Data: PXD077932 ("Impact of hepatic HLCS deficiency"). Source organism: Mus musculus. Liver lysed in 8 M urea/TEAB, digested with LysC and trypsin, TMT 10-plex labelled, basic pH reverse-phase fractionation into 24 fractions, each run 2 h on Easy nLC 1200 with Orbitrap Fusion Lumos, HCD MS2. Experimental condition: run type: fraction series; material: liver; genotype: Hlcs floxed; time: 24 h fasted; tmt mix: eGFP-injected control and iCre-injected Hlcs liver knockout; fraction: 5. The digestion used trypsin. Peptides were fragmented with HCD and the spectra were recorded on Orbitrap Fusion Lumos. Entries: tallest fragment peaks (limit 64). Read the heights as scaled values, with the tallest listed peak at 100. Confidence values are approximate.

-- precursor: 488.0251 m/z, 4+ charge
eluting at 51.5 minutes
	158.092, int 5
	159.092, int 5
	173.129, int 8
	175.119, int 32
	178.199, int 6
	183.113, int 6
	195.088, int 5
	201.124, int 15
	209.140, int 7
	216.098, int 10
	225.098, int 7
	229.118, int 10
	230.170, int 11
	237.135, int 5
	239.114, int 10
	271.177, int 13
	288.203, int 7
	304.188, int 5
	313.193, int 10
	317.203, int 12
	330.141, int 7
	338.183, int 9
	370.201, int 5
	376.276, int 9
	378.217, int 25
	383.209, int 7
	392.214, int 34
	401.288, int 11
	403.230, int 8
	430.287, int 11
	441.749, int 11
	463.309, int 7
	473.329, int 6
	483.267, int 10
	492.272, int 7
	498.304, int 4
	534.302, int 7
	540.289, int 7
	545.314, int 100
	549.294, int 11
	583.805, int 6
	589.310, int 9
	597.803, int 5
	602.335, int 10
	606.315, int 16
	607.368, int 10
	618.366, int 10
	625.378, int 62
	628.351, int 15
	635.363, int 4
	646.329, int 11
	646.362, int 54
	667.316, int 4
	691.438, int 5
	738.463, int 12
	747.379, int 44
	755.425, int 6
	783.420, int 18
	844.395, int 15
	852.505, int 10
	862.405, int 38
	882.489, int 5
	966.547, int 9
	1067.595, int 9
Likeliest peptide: [TMT6plex]-SLDTHVTNNLHSIIR - 0.99
PTMs: a TMT 6/10/11-plex tag on the N-terminus; Calculated monoisotopic mass: 1948.0693 Da; From protein: Tubulin--tyrosine ligase-like protein 12 (Ttll12, Q3UDE2); Protein's organism: Mus musculus; Measured neutral mass: 1948.071 Da
Peaks accounted for: 158.092 y1-NH3 | 173.129 internal-VT-CO | 175.119 y1 | 183.113 internal-VT-H2O | 201.124 internal-VT | 209.140 internal-HV-CO | 216.098 internal-TN | 225.098 internal-HS | 229.118 internal-LD | 230.170 tag ion | 237.135 internal-HV | 239.114 internal-TH | 271.177 y2-NH3 | 288.203 y2 | 304.188 y5-H2O^2+ | 313.193 y5^2+ | 317.203 b1 | 330.141 internal-TNN | 338.183 internal-THV | 383.209 b5-H2O^2+ | 392.214 b5^2+ | 401.288 y3 | 430.287 b2 | 441.749 b6^2+ | 483.267 b7-H2O^2+ | 492.272 b7^2+ | 534.302 y9^2+ | 540.289 b8-H2O^2+ | 545.314 b3 | 549.294 b8^2+ | 597.803 b9-NH3^2+ | 606.315 b9^2+ | 607.368 y5-H2O | 618.366 a4 | 625.378 y5 | 628.351 b4-H2O | 646.362 b4 | 738.463 y6 | 755.425 a5 | 783.420 b5 | 852.505 y7 | 882.489 b6 | 966.547 y8 | 1067.595 y9